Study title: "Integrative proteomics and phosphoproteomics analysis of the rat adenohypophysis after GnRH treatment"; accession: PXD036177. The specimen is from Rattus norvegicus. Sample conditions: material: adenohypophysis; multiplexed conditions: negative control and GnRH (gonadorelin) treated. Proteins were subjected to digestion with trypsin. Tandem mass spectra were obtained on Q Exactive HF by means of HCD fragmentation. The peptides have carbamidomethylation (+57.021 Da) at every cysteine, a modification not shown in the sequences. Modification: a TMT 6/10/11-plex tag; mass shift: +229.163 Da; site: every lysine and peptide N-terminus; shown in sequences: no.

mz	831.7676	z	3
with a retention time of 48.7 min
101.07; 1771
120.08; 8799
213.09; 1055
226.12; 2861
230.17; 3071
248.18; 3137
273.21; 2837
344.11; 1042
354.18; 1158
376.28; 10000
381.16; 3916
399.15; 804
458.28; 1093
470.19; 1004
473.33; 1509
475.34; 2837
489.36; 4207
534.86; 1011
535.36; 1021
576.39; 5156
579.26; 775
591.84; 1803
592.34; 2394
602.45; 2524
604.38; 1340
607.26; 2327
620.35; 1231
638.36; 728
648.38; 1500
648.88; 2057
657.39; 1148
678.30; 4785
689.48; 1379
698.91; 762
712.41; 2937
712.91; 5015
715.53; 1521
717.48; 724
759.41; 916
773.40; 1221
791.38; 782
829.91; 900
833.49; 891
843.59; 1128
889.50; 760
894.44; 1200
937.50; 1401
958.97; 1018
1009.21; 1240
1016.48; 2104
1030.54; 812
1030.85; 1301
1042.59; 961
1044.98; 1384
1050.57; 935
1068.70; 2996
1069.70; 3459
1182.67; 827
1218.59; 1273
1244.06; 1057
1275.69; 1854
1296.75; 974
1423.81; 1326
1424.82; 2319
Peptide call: MQAQATTEGAPQLSMVGLFQR (probable)
Calculated mass: 2492.2719 Da; Precursor error: +3.7 ppm; Bond coverage: 5 of 20; Taxon: Rattus norvegicus; Measured neutral mass: 2492.281 Da; Order not fixed by the main ion series: M1-A5, T6-A10, P11-Q12, S14-V16, G17-R21
Peak labels: 120.08 immonium F; 230.17 whole tag; 1275.69 y11; 101.07 immonium Q; 937.50 y8; 1218.59 b10; 620.35 y5; 958.97 y18-NH3++; 1050.57 y9; 759.41 b5; 638.36 y11++
Likely co-fragmented peptide: LRPEDITQIQPQQLLLK/3 at m/z 831.17, with 376.28 y1; 489.36 y2; 602.45 y3; 715.53 y4; 843.59 y5; 1068.70 y7; 1182.67 b8; 1423.81 b10